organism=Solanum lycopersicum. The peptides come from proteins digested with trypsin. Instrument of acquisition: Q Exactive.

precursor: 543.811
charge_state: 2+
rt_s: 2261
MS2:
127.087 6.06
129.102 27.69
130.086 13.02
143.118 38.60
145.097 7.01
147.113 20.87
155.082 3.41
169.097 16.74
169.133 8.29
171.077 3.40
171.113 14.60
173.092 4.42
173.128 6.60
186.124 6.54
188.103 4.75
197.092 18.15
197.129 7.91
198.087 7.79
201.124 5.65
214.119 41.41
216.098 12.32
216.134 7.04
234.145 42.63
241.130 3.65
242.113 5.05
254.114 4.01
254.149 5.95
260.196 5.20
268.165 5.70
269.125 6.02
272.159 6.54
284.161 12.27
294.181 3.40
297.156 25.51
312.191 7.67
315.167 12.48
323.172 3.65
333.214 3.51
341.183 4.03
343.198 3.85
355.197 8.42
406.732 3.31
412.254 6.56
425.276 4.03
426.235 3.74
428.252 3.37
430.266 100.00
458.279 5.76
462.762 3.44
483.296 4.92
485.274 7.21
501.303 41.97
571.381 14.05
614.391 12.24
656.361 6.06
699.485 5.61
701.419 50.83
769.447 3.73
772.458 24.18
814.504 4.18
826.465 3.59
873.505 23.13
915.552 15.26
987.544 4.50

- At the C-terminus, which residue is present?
  Lysine, K.

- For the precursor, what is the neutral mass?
  Neutral mass: 1085.607 Da; formula: (m/z − 1.00728) × 2.

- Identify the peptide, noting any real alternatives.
  VNTASIAPVSK (confident, 99%)

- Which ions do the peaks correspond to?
  129.102: y1-H2O; 130.086: y1-NH3; 145.097: TA-CO internal; 147.113: y1; 155.082: TA-H2O internal; 169.097: AP internal; 169.133: PV-CO internal; 173.092: TA internal; 173.128: SI-CO internal; 186.124: a2; 188.103: NT-CO internal; 197.092: b2-NH3; 197.129: PV internal; 198.087: NT-H2O internal; 201.124: SI internal; 214.119: b2; 216.098: NT internal; 216.134: y2-H2O; 234.145: y2; 268.165: APV internal; 284.161: PVS internal; 297.156: b3-H2O; 315.167: b3; 333.214: y3; 343.198: ASIA internal; 355.197: APVS internal; 412.254: y4-H2O; 428.252: y9-H2O++; 430.266: y4; 483.296: y5-H2O; 485.274: y10-H2O++; 501.303: y5; 614.391: y6; 701.419: y7; 772.458: y8; 873.505: y9; 987.544: y10
Likely interfering peptide: AVTDKPTLIK (2+), giving 171.113: b2; 260.196: y2; 272.159: b3; 571.381: y5; 814.504: y7; 826.465: b8; 915.552: y8